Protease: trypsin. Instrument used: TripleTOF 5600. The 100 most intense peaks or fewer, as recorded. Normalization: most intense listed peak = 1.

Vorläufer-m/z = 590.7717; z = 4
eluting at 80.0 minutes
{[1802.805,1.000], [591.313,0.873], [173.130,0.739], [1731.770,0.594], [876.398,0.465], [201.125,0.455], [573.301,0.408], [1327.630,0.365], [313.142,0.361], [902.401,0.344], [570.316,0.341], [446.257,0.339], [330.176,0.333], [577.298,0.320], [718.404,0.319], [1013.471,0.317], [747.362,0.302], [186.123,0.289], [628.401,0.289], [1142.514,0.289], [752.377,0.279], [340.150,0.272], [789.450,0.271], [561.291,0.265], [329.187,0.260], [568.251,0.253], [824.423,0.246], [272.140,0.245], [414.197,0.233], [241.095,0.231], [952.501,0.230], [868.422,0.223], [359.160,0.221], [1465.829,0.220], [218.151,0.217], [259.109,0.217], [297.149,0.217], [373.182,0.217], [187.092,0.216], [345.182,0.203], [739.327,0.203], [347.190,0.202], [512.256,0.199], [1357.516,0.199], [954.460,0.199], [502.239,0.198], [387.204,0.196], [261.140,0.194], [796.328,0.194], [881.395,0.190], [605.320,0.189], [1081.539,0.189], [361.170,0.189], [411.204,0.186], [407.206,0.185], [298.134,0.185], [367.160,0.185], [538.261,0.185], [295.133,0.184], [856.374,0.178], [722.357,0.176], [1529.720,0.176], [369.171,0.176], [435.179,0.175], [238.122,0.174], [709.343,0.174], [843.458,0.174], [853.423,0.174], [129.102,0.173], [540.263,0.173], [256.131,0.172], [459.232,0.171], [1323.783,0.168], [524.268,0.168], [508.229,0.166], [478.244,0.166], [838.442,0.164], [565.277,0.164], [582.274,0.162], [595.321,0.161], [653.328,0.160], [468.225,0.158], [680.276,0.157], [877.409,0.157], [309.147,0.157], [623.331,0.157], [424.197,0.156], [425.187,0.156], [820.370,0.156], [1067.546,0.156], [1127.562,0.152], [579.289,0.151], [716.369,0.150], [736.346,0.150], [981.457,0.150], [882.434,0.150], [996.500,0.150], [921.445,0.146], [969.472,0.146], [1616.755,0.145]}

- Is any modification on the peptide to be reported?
  Negative.

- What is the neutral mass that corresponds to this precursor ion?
  The m/z less the proton mass (1.00728), all multiplied by 4, is 2359.058 Da.

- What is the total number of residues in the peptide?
  It has 22 residues.

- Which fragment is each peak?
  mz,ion
218.15,y2
347.19,y3
446.26,y4
561.29,y5
747.36,y6
876.40,y7
1013.47,y8
1142.51,y9
1327.63,y11
1731.77,y15
1802.81,y16
259.11,b3
129.10,y1-H2O
201.13,y2-NH3
329.19,y3-H2O
272.14,y5-H2O²⁺
241.10,b3-H2O

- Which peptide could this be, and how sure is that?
  GSNVTVADSSDGKEHEWDVEAK (prob. 99%)